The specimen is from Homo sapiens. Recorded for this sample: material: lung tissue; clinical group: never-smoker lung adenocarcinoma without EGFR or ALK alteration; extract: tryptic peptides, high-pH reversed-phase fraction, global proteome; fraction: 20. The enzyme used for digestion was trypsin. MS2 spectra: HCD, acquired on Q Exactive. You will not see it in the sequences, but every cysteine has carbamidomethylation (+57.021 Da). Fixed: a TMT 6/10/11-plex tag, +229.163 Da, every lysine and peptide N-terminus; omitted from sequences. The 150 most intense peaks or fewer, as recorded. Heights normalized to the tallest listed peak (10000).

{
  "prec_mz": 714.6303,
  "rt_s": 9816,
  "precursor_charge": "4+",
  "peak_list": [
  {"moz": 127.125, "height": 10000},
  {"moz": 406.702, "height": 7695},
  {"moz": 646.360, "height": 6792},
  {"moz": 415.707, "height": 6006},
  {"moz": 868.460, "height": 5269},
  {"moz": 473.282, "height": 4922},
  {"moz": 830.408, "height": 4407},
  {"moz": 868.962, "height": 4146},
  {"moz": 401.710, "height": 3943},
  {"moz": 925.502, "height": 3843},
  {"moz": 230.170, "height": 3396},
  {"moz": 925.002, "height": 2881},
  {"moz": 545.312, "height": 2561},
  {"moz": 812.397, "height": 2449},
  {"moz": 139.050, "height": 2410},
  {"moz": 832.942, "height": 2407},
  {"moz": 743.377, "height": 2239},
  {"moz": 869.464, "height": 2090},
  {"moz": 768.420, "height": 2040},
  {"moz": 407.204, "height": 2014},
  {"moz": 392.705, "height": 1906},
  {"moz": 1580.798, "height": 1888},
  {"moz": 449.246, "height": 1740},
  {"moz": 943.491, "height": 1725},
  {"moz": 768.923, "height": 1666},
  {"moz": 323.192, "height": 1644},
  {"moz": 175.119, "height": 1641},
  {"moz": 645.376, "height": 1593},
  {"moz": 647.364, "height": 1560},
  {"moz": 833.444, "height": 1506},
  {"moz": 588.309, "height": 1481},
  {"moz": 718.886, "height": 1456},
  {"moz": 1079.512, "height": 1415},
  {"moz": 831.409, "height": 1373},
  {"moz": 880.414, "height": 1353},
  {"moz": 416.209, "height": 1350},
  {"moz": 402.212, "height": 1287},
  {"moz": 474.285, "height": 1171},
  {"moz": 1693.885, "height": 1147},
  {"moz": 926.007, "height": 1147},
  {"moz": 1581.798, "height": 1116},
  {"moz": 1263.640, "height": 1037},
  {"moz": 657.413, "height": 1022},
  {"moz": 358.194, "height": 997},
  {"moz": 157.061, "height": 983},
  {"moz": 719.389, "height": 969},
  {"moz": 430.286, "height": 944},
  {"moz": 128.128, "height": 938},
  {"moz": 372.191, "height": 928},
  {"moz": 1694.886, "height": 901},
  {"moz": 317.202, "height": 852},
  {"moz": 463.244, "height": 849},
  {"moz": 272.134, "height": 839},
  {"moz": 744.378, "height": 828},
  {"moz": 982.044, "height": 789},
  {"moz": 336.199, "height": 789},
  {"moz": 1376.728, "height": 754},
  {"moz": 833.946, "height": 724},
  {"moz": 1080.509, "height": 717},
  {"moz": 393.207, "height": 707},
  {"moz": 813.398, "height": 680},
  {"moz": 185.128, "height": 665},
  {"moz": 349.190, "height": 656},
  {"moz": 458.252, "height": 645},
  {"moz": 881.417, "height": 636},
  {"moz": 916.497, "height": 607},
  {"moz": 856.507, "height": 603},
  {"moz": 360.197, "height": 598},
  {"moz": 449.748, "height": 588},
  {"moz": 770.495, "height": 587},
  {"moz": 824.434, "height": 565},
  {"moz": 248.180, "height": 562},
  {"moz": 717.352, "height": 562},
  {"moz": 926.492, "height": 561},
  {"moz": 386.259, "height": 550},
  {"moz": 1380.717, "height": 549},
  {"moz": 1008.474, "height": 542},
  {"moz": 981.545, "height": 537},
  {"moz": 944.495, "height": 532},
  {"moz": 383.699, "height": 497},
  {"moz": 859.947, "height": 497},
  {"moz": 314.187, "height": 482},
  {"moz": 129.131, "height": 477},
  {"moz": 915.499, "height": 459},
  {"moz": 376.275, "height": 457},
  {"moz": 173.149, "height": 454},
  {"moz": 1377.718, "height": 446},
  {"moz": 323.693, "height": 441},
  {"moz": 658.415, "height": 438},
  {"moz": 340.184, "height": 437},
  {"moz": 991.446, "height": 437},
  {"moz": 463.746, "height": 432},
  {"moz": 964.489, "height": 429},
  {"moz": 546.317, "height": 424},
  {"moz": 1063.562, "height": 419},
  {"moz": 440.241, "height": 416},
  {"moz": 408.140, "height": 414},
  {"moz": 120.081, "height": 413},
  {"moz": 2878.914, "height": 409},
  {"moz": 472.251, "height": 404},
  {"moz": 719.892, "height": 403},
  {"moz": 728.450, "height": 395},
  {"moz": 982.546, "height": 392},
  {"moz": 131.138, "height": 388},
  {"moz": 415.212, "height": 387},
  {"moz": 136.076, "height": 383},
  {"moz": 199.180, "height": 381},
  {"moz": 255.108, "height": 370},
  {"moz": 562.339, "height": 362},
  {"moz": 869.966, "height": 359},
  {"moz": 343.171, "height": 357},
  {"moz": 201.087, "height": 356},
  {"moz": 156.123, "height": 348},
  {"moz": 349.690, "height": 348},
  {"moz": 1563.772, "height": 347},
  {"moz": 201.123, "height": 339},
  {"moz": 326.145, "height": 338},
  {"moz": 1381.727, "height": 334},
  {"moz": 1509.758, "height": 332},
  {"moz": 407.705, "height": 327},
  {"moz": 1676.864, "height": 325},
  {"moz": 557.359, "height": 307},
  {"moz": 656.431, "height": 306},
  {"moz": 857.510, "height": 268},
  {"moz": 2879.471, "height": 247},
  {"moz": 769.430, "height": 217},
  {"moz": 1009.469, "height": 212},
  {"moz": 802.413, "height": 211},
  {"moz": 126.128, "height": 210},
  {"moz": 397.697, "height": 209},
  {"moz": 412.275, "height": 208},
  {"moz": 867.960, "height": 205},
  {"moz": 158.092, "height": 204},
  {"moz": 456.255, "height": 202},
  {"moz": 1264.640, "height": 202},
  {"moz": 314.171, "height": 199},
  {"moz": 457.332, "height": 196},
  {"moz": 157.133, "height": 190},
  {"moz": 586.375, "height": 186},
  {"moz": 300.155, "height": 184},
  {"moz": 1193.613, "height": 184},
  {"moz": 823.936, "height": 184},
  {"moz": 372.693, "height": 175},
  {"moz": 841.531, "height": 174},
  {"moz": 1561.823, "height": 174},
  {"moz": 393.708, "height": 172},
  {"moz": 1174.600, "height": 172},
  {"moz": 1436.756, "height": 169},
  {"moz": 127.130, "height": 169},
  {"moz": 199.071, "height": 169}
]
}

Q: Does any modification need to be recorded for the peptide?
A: Modified: yes (oxidation on M4).

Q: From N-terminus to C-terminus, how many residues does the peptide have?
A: 21 residues in total.

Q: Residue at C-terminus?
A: R (arginine).

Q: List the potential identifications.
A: SLDM(+15.99)DSIIAEVKAQYEDIANR
P(correct): 99%

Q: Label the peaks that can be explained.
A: {"126.128": "reporter", "127.125": "reporter", "127.130": "reporter", "128.128": "reporter", "129.131": "reporter", "131.138": "reporter", "136.076": "immonium Y", "158.092": "y1-17", "175.119": "y1", "230.170": "intact tag", "272.134": "y2-17", "300.155": "internal-AEV", "314.171": "internal-IAE", "317.202": "b1", "343.171": "y3-17", "360.197": "y3", "408.140": "internal-YED", "412.275": "b2-18", "430.286": "b2", "456.255": "y4-17", "473.282": "y4", "474.285": "y4 M+1", "545.312": "b3", "546.317": "b3 M+1", "557.359": "internal-KAQ", "586.375": "internal-EVK", "588.309": "y5", "656.431": "internal-VKAQ", "657.413": "internal-AEVK", "658.415": "internal-AEVK M+1", "717.352": "y6", "718.886": "y10^2", "719.389": "y10^2 M+1", "719.892": "y10^2 M+2", "743.377": "b5-64", "744.378": "b5-64 M+1", "768.420": "y11^2", "768.923": "y11^2 M+1", "769.430": "y11^2 M+2", "823.936": "y12-18^2", "824.434": "y12-17^2", "830.408": "b6-64", "831.409": "b6-64 M+1", "832.942": "y12^2", "833.444": "y12^2 M+1", "833.946": "y12^2 M+2", "859.947": "y13-17^2", "868.460": "y13^2", "868.962": "y13^2 M+1", "869.464": "y13^2 M+2", "869.966": "y13^2 M+3", "880.414": "y7", "881.417": "y7 M+1", "915.499": "b13-18^2", "916.497": "y14-17^2", "925.002": "y14^2", "925.502": "y14^2 M+1", "926.007": "y14^2 M+2", "943.491": "b7-64", "944.495": "b7-64 M+1", "981.545": "y15^2", "982.044": "y15^2 M+1", "982.546": "y15^2 M+2", "991.446": "y8-17", "1008.474": "y8", "1009.469": "y8 M+1", "1079.512": "y9", "1080.509": "y9 M+1", "1436.756": "y10"}

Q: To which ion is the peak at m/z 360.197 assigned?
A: At m/z 360.197: y3, corresponding to the last 3 residues (ANR), charge 1+.

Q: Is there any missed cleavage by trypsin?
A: Yes, 1; the enzyme did not cut after K12.